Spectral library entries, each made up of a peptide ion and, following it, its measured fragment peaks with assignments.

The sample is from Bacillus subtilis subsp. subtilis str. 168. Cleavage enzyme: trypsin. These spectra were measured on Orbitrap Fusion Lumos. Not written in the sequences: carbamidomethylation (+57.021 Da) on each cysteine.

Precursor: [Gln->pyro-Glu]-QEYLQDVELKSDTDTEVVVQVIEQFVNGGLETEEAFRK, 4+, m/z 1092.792
136.076; 12 Y immonium / 148.118; 18 / 148.123; 16 / 178.278; 24 / 178.283; 19
228.134; 15 int(VQ) / 327.202; 22 int(VVQ) / 404.145; 30 b3 / 405.213; 9 int(YLQ) / 489.234; 15 a4
517.229; 40 b4 / 618.813; 9 y11^2 / 645.288; 17 b5 / 675.836; 21 y12^2 / 760.314; 30 b6
775.394; 10 / 777.326; 10 / 798.903; 29 y14^2 / 831.446; 11 / 859.382; 36 b7
862.933; 30 y15^2 / 865.891; 10 b15-H2O^2 / 872.399; 9 / 874.896; 15 b15^2 / 875.397; 21 b15^2 M+1
927.454; 45 y16^2 / 930.413; 37 b16-H2O^2 / 939.418; 27 b16^2 / 983.996; 100 y17^2 / 988.425; 16 b8
988.951; 47 b17^2 / 1033.530; 70 y18^2 / 1038.486; 53 b18^2 / 1084.027; 15 / 1088.020; 27 b19^2
1088.790; 26 / 1090.554; 22 / 1097.559; 80 y19^2 / 1101.509; 19 b9 / 1118.515; 10
1127.577; 10 y30^3 / 1147.094; 90 y20^2 / 1165.259; 10 / 1170.926; 18 / 1188.118; 12 y21-NH3^2
1196.627; 74 y21^2 / 1201.582; 13 b21^2 / 1202.084; 34 b21^2 M+1 / 1203.609; 8 y32^3 / 1204.612; 10
1236.622; 23 y11 / 1241.958; 14 y33^3 / 1246.163; 32 y22^2 / 1246.665; 53 y22^2 M+1 / 1284.978; 23
1310.683; 14 y23^2 / 1350.665; 27 y12 / 1361.206; 11 y24^2 / 1436.748; 9 / 1450.733; 9
1596.805; 8 y14 / 1648.739; 11 / 1877.826; 16 b16 / 1976.892; 8 b17
Certainty: 0.99